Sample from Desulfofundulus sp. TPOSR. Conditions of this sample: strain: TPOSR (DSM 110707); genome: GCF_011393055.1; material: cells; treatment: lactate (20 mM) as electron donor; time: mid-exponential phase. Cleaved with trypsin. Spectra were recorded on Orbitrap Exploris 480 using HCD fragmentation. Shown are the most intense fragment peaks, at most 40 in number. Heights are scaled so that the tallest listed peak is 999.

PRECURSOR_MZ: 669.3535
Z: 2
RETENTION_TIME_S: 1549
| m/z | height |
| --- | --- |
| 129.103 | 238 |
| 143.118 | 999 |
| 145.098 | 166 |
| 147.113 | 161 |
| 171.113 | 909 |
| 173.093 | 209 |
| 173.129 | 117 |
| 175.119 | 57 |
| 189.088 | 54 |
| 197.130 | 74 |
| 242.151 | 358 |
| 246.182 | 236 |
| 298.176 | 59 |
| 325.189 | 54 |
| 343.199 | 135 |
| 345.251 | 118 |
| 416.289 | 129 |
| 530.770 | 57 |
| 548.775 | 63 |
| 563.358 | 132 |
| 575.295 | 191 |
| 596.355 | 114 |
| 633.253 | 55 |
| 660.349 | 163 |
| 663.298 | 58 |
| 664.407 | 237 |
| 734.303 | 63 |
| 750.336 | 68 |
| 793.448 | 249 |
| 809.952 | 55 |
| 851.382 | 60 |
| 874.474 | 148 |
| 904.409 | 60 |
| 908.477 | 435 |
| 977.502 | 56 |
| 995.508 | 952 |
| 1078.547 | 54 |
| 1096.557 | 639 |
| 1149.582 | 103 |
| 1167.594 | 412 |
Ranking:
1) GLATSDETFAVVK: 99%
Elemental formula: C59H96N14O21
Mass error: +3.7 ppm
Explained intensity: 88%
Protein match: 3-hydroxybutyryl-CoA dehydrogenase (SAMN02745219_02856, A0A1M6KEN2)
Protein positions: 156-168
Precursor neutral mass: 1336.692 Da
Residues whose order the peaks leave open: G1-L2
Matched peaks: 147.113 [y1+], 246.182 [y2+], 345.251 [y3+], 416.289 [y4+], 563.358 [y5+], 664.407 [y6+], 793.448 [y7+], 908.477 [y8+], 995.508 [y9+], 1096.557 [y10+], 1167.594 [y11+], 171.113 [b2+], 242.151 [b3+], 343.199 [b4+], 129.103 [y1-H2O+], 977.502 [y9-H2O+], 1078.547 [y10-H2O+], 1149.582 [y11-H2O+], 575.295 [y11-H2O++], 325.189 [b4-H2O+], 904.409 [b9-H2O+], 143.118 [a2+], 660.349 [parent-H2O++], 145.098 [AT-CO internal], 173.093 [AT internal], 189.088 [TS internal]